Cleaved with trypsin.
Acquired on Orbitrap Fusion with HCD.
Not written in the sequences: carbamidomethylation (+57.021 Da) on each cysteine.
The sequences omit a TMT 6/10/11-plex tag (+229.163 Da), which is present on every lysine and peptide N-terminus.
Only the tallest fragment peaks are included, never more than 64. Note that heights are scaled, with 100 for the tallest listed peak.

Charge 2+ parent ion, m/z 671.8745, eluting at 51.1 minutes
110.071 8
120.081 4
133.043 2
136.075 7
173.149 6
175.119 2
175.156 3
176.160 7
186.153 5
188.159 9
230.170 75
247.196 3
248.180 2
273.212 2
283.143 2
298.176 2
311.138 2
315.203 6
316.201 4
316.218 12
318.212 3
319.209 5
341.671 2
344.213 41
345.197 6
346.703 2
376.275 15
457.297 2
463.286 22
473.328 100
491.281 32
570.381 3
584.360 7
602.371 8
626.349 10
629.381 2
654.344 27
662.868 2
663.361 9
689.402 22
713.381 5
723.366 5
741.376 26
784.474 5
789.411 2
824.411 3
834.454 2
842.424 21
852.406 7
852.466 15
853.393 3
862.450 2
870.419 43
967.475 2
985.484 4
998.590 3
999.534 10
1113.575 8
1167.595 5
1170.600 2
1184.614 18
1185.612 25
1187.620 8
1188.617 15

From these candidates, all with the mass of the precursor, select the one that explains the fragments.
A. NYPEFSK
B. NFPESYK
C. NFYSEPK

NFYSEPK, choice C.

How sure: secure
Assignments:
| m/z | ion |
|---|---|
| 120.081 | imm. F |
| 136.075 | imm. Y |
| 230.170 | cleaved tag |
| 283.143 | internal FY-28 |
| 311.138 | internal FY |
| 316.218 | a1 |
| 344.213 | b1 |
| 376.275 | y1 |
| 463.286 | a2 |
| 473.328 | y2 |
| 491.281 | b2 |
| 584.360 | y3-18 |
| 602.371 | y3 |
| 626.349 | a3 |
| 654.344 | b3 |
| 662.868 | prec-18^2 |
| 663.361 | prec-17^2 |
| 689.402 | y4 |
| 713.381 | a4 |
| 723.366 | b4-18 |
| 741.376 | b4 |
| 834.454 | y5-18 |
| 842.424 | a5 |
| 852.406 | b5-18 |
| 852.466 | y5 |
| 853.393 | b5-17 |
| 870.419 | b5 |
| 967.475 | b6 |
| 999.534 | y6 |